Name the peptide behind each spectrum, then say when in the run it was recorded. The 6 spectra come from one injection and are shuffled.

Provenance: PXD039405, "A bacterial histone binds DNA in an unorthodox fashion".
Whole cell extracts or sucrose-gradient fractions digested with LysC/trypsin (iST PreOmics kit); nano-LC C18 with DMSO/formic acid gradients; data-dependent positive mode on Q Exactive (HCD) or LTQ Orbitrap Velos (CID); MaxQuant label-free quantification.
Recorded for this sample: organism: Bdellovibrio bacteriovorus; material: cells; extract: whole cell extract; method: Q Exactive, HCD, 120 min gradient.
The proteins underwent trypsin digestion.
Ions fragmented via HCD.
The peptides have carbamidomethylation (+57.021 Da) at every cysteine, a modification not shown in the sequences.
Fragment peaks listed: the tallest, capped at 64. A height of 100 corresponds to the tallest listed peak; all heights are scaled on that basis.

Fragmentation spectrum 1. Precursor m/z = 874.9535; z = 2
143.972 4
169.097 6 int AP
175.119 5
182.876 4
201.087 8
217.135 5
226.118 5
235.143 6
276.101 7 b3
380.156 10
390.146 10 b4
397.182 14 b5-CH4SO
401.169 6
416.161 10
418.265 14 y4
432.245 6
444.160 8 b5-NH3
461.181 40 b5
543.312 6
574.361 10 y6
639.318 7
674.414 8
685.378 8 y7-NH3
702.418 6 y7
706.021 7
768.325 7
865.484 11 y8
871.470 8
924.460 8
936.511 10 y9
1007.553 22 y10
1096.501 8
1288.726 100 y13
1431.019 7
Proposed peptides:
* AGM[+15.9949]NAPAIAAYQGVLASK | 0.99
RT: 101.2 min

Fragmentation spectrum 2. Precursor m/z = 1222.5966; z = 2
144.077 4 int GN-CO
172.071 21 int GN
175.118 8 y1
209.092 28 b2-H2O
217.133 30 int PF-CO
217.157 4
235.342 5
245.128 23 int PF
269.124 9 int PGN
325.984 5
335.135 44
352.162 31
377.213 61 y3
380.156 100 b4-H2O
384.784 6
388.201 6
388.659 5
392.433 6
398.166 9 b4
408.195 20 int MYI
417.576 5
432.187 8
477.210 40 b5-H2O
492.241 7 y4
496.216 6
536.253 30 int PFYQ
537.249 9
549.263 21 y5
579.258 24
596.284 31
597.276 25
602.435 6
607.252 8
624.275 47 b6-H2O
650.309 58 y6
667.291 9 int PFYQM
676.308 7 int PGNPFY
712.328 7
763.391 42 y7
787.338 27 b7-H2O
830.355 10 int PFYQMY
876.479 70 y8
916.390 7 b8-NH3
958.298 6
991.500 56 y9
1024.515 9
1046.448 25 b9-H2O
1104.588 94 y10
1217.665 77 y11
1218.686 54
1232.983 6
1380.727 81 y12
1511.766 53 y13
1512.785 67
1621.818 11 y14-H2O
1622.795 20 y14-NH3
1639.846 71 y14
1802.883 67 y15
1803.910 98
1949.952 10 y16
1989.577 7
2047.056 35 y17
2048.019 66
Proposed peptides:
* EPGNPFYQMYILDLITGDTTR | 0.99
RT: 144.3 min

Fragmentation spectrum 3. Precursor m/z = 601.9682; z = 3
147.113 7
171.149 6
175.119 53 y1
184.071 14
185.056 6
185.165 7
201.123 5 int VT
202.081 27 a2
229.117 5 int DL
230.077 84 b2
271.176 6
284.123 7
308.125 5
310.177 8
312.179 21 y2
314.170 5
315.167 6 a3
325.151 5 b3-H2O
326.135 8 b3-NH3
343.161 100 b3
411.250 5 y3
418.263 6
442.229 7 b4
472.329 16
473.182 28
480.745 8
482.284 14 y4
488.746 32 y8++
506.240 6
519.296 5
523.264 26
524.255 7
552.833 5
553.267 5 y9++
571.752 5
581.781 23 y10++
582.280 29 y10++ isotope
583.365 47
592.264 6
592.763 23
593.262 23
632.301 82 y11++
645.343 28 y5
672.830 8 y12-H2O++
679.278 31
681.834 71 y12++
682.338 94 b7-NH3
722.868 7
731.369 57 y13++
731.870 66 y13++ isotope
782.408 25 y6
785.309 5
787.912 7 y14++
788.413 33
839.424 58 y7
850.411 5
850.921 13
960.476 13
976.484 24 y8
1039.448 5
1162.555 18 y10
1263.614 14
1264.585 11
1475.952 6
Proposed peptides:
* NDLVVTGEHGHYAVHR | 0.99
RT: 48.6 min

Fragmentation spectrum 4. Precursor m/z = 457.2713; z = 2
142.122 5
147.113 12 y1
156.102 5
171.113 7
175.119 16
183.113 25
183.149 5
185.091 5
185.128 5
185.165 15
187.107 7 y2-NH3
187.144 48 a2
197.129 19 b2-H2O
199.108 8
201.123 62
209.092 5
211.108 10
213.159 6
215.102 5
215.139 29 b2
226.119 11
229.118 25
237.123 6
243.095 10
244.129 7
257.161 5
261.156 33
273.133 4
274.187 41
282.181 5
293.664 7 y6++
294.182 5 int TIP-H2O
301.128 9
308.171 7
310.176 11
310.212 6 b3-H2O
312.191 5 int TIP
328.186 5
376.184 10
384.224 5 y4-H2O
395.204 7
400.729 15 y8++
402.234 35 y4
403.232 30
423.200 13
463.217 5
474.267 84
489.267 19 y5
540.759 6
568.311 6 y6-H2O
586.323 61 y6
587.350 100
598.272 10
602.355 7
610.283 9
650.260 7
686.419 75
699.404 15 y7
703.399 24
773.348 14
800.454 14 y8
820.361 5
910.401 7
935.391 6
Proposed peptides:
* ITIPSPTGK | 0.99
RT: 71.6 min

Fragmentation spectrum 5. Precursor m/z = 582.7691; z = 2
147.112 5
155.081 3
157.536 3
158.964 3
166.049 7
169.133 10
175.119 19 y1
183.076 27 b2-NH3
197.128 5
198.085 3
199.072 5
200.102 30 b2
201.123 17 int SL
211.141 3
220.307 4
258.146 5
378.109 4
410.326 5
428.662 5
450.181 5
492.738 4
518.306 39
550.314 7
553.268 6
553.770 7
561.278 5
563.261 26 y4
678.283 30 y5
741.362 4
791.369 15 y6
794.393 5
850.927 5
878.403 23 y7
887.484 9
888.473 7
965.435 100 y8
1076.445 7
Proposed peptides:
* AQSSLDECVR | 0.99
RT: 48.8 min

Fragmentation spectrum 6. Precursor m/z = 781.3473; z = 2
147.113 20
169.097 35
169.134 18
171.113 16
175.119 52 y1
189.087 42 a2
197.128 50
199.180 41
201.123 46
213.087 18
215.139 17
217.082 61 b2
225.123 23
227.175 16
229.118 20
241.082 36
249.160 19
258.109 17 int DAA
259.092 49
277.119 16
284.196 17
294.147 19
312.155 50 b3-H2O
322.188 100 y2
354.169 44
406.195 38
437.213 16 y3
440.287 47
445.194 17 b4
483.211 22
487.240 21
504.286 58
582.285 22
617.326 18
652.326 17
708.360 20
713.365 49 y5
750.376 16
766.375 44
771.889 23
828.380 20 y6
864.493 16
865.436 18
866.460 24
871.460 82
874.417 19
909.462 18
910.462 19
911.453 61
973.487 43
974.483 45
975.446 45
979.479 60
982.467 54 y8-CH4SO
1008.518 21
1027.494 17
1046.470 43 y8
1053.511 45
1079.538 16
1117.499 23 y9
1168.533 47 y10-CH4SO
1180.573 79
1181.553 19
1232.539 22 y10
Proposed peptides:
* DTLDAAM[+15.9949]DYLDFR | 0.99
RT: 128.1 min